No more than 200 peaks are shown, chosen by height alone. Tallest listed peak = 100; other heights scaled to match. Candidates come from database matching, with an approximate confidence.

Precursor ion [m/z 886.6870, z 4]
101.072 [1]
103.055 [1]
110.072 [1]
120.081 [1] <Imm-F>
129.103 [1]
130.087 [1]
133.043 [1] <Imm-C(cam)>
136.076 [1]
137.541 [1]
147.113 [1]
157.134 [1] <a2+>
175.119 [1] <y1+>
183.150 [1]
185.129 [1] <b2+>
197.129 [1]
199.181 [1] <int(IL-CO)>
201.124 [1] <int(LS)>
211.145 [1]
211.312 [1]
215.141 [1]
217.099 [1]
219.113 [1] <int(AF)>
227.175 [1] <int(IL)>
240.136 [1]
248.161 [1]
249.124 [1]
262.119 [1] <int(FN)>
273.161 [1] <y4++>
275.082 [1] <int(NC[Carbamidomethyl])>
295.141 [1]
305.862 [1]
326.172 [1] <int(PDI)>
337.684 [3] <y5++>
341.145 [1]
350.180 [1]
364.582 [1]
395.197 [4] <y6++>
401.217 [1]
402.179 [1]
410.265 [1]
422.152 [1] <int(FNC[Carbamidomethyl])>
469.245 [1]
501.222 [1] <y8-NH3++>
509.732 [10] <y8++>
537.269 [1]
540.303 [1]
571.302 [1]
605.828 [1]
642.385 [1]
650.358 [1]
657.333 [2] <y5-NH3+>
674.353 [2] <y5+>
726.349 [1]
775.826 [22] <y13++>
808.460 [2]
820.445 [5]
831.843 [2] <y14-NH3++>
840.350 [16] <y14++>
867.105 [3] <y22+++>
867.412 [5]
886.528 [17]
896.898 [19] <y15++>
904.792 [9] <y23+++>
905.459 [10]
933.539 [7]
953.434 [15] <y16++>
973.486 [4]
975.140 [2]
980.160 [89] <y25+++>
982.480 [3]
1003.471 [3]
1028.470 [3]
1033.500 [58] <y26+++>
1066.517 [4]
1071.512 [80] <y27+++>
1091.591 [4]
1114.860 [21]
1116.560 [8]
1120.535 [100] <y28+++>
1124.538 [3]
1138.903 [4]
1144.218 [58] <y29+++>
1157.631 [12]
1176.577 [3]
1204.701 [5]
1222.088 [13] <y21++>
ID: IAFNC[Carbamidomethyl]PELRPDILVLLEGC[Carbamidomethyl]LSDNDDEVRDR
Confidence in the match: high
PTMs: carbamidomethylation on C5 and carbamidomethylation on C19 | Elemental formula: C150H243N43O52S2 | Precursor mass error: +1.6 ppm | Intensity explained: 79% | Protein: Coatomer subunit gamma (BN1205_020600, B6KDL6) | Position in protein: 553-582 | Observed mass: 3542.719 Da

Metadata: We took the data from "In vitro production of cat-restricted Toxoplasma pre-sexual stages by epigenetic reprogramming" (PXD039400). Organisms in this study: Homo sapiens and Toxoplasma gondii RH. The digest was prepared with trypsin. Instrument: Q Exactive HF.